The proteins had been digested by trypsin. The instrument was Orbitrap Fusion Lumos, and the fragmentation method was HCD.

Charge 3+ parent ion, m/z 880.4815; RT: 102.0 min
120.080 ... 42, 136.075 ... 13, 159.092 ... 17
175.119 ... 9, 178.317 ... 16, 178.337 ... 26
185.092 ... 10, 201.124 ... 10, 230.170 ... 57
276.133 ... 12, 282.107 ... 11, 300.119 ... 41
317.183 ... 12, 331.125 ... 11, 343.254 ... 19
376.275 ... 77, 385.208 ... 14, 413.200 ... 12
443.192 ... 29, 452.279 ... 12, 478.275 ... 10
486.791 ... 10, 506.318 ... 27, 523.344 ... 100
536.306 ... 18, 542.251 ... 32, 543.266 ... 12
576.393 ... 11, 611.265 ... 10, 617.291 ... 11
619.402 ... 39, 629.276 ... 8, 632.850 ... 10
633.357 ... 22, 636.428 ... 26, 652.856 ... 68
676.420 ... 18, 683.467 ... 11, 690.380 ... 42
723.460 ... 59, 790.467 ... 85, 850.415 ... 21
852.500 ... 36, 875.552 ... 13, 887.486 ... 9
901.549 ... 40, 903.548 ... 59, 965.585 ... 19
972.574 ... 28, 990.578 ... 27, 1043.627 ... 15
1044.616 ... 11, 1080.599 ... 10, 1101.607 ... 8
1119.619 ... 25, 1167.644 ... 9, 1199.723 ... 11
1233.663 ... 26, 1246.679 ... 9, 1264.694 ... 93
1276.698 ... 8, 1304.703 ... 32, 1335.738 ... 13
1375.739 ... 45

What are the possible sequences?
[TMT6plex]-LYIGNLSENAAPSDLESIFK[TMT6plex] (99%)

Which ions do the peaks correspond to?
ion	m/z
y2+	523.344
y9+	1264.694
b5+	790.467
y1+	376.275
y4+	723.460
b6+	903.548
whole tag	230.170
b11+	1375.739
Imm-F	120.080
int PSD	300.119
b3+	619.402
y5+	852.500
b10+	1304.703
b7-H2O+	972.574
b7+	990.578
b2+	506.318
b9+	1233.663
y3+	636.428
b8+	1119.619
b1+	343.254
y6+	965.585
b4+	676.420
Imm-Y	136.075
a6+	875.552
y10+	1335.738
int PSDL	413.200
int SEN	331.125
int PSD-H2O	282.107
int LS	201.124
y7+	1080.599
y9++	632.850
int PS	185.092
y9-H2O+	1246.679
y8+	1167.644
b8-H2O+	1101.607
int PSDLES	629.276

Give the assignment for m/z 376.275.
Peak m/z 376.275 -> y1+: the last residue (K), charge 1+.

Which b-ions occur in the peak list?
b1, b2, b3, b4, b5, b6, b7, b8, b9, b10 and b11.

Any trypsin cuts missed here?
It has none.

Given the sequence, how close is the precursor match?
The m/z calculates to 880.4826, so the error is -1.3 ppm.